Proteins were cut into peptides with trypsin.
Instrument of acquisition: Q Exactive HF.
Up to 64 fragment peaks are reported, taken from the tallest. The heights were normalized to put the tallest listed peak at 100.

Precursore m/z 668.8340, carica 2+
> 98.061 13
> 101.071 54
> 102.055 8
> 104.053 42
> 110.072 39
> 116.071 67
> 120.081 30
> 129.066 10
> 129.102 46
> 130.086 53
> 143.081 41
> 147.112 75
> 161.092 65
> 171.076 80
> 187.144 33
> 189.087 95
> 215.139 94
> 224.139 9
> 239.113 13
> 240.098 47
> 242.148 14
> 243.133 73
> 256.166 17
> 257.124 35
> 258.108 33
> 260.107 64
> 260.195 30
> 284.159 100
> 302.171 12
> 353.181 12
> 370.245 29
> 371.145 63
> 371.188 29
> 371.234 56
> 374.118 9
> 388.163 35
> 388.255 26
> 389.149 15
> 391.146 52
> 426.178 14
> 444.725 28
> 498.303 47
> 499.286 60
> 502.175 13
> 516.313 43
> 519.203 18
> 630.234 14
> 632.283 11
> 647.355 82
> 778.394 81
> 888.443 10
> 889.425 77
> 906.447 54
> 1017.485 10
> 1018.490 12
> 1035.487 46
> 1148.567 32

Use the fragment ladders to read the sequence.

Charge 2+ and m/z 668.8340 put the neutral mass of the precursor at 1335.653 Da.

Starting from water plus a proton (19.018), the y series reads from the C-terminus:
y1 147.112: +128.094 = K
y2 260.195: +113.083 = L/I
y3 388.255: +128.060 = Q
y4 516.313: +128.058 = Q
y5 647.355: +131.042 = M
y6 778.394: +131.039 = M
y7 906.447: +128.053 = Q
y8 1035.487: +129.040 = E
y9 1148.567: +113.080 = L/I
Final y -> MH+: 188.09 = a gap, perhaps S + T

b series, read from the N-terminus, starting from a proton (1.007):
b2 189.087: +188.080 = a gap, perhaps G + M, or S + T
b3 302.171: +113.084 = L/I

From these steps alone: [188.080 Da]LEQMMQQLK. Leu and Ile weigh the same, so both are written L.

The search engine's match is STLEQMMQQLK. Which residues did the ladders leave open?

188.080 Da is ST, whose residues add up to 188.080.
Whole peptide: calculated 1335.653 Da, measured 1335.653.

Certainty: 99%
Peak identities: y1 (147.112); y2 (260.195); y3 (388.255); y4 (516.313); y5 (647.355); y6 (778.394); y7 (906.447); y8 (1035.487); y9 (1148.567); b2 (189.087); b3 (302.171); y1-H2O (129.102); y1-NH3 (130.086); y3-H2O (370.245); y3-NH3 (371.234); y4-H2O (498.303); y4-NH3 (499.286); y7-NH3 (889.425); y8-H2O (1017.485); b2-H2O (171.076); b3-H2O (284.159); a2 (161.092); internal-TL-CO (187.144); internal-TL (215.139); internal-EQ-H2O (240.098); internal-QL (242.148); internal-LE (243.133); internal-QQ (257.124); internal-EQ (258.108); internal-QM (260.107); internal-MQQ (388.163); internal-EQM (389.149); internal-QMM (391.146); internal-QMMQ (519.203); immonium Q (101.071); immonium E (102.055); immonium M (104.053); y8-H2O isotope (1018.490)